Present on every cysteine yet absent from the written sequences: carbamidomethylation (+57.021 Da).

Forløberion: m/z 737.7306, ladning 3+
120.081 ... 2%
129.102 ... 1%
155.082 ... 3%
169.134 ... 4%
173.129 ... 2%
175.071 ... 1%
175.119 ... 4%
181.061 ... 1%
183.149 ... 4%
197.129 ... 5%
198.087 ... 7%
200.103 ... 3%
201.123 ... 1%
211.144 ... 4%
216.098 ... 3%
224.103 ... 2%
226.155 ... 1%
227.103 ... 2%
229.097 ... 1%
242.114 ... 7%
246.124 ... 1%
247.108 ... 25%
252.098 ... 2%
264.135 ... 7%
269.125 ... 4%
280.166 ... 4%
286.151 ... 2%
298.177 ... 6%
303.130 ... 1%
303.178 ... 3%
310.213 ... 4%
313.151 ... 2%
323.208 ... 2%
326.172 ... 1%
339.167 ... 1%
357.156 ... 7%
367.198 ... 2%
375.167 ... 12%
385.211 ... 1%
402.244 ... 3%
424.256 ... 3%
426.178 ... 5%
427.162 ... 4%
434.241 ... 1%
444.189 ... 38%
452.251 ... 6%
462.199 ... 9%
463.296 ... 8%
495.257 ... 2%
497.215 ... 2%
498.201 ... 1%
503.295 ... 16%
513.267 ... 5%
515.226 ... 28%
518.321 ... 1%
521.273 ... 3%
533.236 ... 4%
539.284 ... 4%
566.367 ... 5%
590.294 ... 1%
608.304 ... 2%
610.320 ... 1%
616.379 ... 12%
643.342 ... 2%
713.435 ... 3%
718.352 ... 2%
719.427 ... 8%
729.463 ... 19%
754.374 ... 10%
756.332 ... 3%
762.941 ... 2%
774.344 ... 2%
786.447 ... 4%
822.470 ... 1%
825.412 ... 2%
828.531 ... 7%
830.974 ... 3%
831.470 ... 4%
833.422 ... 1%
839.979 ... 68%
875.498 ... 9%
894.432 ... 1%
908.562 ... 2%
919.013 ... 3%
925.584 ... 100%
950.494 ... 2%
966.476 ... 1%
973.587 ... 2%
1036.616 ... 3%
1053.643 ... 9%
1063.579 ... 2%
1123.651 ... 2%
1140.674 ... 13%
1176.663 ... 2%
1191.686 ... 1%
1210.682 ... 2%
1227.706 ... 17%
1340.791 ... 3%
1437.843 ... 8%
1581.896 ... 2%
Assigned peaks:
ion	m/z
y1 +R	175.119
y2 +Q	303.178
y3 +V	402.244
y4 +T	503.295
y5 +I	616.379
y6 +L	729.463
y7 +V	828.531
y8 +P	925.584
y8++	463.296
y9 +Q	1053.643
y10 +S	1140.674
y11 +S	1227.706
y12 +L	1340.791
y13 +P	1437.843
y13++	719.427
y14++ +S	762.941
y15 +G	1581.896
y16++ +P	839.979
y17++ +A	875.498
y18++ +S	919.013
b2 +(fo)-FA	247.108
b3 +Q	375.167
b4 +S	462.199
b5 +A	533.236
b8 +PGS	774.344
y2-NH3	286.151
y8-NH3	908.562
y9-NH3	1036.616
y9-H2O++	518.321
y10-NH3	1123.651
y11-NH3	1210.682
y16-H2O++	830.974
y16-NH3++	831.470
b2-H2O	229.097
b3-H2O	357.156
b4-H2O	444.189
b5-H2O	515.226
b8-H2O	756.332
b10-H2O	966.476
internal PG	155.082
internal PV-CO	169.134
internal LS-CO	173.129
internal SS	175.071
internal PL-CO	183.149
internal PV	197.129
internal QS-H2O	198.087
internal AQ	200.103
internal LS	201.123
internal PL	211.144
internal QS	216.098
internal PGS-H2O	224.103
internal PGS	242.114
internal SPL-H2O	280.166
internal SPL	298.177
internal SSQ	303.130
internal PVL	310.213
internal SQP	313.151
internal PGSP	339.167
internal SPLS	385.211
internal PGSPL	452.251
internal PLSSQ	513.267
internal PGSPLS	539.284
internal PLSSQP	610.320
immonium F	120.081
Best candidate: (fo)-FAQSAPGSPLSSQPVLITVQR, likely, 75%

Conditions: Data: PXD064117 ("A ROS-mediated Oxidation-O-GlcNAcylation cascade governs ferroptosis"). Sample origin: Homo sapiens. FOXK2 immunoprecipitates digested by S-Trap with trypsin/LysC; OGT gel bands in-gel trypsin digested, C8 ZipTip cleanup. nanoAcquity UPLC C18 nanoLC on Orbitrap Fusion Lumos; HCD-product-dependent EThcD for FOXK2, HCD for OGT. The peptides come from proteins digested with trypsin. Instrument = Orbitrap Fusion Lumos; fragmentation = HCD.